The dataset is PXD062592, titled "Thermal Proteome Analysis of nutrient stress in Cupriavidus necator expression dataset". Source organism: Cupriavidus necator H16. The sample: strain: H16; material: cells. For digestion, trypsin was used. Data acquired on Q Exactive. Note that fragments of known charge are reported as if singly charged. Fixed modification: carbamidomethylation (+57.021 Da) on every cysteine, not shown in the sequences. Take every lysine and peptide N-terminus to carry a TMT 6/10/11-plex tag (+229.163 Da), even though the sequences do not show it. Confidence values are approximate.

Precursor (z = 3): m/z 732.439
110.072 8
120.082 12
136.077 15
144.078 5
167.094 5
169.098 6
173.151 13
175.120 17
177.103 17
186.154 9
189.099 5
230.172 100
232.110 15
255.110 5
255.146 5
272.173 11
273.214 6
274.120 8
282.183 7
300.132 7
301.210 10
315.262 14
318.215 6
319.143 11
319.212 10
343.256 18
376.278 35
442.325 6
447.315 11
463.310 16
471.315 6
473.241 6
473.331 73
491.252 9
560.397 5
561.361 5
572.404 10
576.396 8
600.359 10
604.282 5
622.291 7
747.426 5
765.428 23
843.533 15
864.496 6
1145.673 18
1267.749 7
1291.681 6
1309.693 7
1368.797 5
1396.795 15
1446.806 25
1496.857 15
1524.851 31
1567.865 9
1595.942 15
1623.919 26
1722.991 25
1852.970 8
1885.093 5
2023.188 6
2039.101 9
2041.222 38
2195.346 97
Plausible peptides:
1) LQEFYKEQVVPK (high)
Molecular formula: C95[13C]12H170N19[15N]3O26; Calculated monoisotopic mass: 2194.2970 Da; Bonds covered: 10 of 11; Protein's organism: Cupriavidus necator; Measured neutral mass: 2194.295 Da
Matched peaks: 120.082 is immonium F; 136.077 is immonium Y; 230.172 is cleaved tag; 315.262 is a1+; 343.256 is b1+; 376.278 is y1+; 471.315 is b2+; 473.331 is y2+; 572.404 is y3+; 600.359 is b3+; 747.426 is b4+; 1267.749 is b6+; 1368.797 is a7+; 1396.795 is b7+; 1496.857 is a8+; 1524.851 is b8+; 1623.919 is b9+; 1722.991 is b10+